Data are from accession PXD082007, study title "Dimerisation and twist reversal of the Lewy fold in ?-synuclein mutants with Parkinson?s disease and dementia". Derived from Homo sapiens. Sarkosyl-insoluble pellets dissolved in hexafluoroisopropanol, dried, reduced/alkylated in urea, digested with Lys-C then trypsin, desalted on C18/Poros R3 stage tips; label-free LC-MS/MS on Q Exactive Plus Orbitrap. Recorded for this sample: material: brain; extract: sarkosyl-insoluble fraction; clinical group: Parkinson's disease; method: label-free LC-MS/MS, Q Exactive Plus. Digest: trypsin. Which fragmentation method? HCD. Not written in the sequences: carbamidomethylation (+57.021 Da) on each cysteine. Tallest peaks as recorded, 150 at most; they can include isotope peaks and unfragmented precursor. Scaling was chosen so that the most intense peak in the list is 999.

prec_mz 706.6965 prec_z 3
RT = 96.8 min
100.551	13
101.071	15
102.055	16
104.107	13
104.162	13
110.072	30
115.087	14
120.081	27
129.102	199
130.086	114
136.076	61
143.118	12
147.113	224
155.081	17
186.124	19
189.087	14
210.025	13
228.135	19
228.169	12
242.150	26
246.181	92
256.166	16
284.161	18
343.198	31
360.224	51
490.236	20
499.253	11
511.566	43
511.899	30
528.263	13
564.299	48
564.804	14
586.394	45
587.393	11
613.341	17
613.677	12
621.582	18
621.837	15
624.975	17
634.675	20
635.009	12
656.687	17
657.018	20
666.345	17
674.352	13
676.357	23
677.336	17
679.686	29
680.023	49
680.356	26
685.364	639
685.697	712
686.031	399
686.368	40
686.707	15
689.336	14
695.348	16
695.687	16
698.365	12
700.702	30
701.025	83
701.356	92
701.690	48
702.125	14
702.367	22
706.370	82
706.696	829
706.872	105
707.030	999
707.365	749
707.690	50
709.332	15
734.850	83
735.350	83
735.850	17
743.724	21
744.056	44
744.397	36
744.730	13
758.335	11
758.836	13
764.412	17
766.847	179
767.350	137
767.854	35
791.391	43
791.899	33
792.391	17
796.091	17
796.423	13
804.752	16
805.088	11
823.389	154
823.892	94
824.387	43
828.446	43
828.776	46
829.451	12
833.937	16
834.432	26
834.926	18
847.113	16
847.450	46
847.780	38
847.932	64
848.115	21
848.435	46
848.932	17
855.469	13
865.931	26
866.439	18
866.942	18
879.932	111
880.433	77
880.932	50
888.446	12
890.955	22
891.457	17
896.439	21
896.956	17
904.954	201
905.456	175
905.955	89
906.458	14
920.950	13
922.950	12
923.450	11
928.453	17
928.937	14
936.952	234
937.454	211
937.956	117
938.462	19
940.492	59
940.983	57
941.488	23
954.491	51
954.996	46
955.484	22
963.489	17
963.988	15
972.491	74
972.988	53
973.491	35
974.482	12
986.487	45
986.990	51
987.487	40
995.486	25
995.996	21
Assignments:
- y1 +K, 147.113
- y2 +V, 246.181
- y3 +N, 360.224
- y5 +LL, 586.394
- y12^2, 764.412
- y15^3 +M[Oxidation]AR, 634.675
- b8^2, 499.253
- b11^2 +EYQ, 709.332
- b12^2 +D, 766.847
- b13^2 +L, 823.389
- b14^2 +L, 879.932
- b15^2 +N, 936.952
- b16^2 +V, 986.487
- y1-H2O, 129.102
- y1-NH3, 130.086
- y2-H2O, 228.169
- y3-NH3, 343.198
- b12-NH3^2, 758.335
- a2, 189.087
- parent-CH4SO^3, 685.364
- parent-NH3^3, 701.025
- parent^3, 706.696
- imm(Q), 101.071
- imm(E), 102.055
- imm(H), 110.072
- imm(Y), 136.076
- y5+i, 587.393
- y15^3+i, 635.009
- parent-CH4SO^3+i, 685.697
- parent-CH4SO^3+2i, 686.031
- parent-CH4SO^3+3i, 686.368
- parent-NH3^3+i, 701.356
- parent-NH3^3+2i, 701.690
- parent^3+i, 707.030
- parent^3+2i, 707.365
- b12-NH3^2+i, 758.836
- b12^2+i, 767.350
- b12^2+2i, 767.854
- b13^2+i, 823.892
- b13^2+2i, 824.387
- b14^2+i, 880.433
- b14^2+2i, 880.932
- b15^2+i, 937.454
- b15^2+2i, 937.956
- b15^2+3i, 938.462
- b16^2+i, 986.990
- b16^2+2i, 987.487
Assignment: SEM[Oxidation]ARHLREYQDLLNVK - 99%
Precursor error: -0.5 ppm | Share of listed intensity explained: 70% | Bond coverage: 9 of 16 | From protein: Alpha-internexin (INA, Q16352) | Location: 370-386